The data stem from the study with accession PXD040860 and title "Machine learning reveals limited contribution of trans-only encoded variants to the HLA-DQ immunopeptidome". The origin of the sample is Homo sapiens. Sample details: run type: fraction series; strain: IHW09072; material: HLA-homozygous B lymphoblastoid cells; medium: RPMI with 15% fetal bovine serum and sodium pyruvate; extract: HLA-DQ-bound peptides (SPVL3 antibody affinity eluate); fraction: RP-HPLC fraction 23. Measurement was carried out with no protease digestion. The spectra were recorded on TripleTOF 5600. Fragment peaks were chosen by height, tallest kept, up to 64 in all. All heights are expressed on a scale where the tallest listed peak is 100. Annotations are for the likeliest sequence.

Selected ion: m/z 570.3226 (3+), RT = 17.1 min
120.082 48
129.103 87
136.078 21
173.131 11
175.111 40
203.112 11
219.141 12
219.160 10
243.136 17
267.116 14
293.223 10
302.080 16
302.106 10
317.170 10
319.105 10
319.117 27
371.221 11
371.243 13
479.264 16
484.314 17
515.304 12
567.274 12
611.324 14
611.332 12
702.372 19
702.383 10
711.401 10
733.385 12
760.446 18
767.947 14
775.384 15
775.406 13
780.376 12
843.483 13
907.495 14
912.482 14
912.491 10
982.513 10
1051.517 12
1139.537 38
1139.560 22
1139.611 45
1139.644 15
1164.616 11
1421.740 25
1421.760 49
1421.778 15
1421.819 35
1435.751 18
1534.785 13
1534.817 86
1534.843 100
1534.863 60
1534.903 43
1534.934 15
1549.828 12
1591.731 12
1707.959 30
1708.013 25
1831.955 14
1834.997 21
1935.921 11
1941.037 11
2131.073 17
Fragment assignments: 175.111 -> y2 +VG, 243.136 -> b2 +IE, 484.314 -> b4 +KI, 907.495 -> b7 +YIM[Oxidation], 611.332 -> b10^2+ +KAD, 1421.778 -> b12 +TV, 711.401 -> b12^2+, 1534.863 -> b13 +I, 702.383 -> b12-H2O^2+, 136.078 -> imm(Y)
Possible sequences:
1) IEKIYIM[Oxidation]KADTVIVG, high, 99%
Modifications: oxidation on M7
Elemental formula: C78H133N17O23S
Mass error: -1.2 ppm
Intensity explained: 15%
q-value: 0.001
Measured neutral mass: 1707.946 Da
Order not fixed by the main ion series: I1-E2, K3-I4, Y5-M7, K8-D10, T11-V12, V14-G15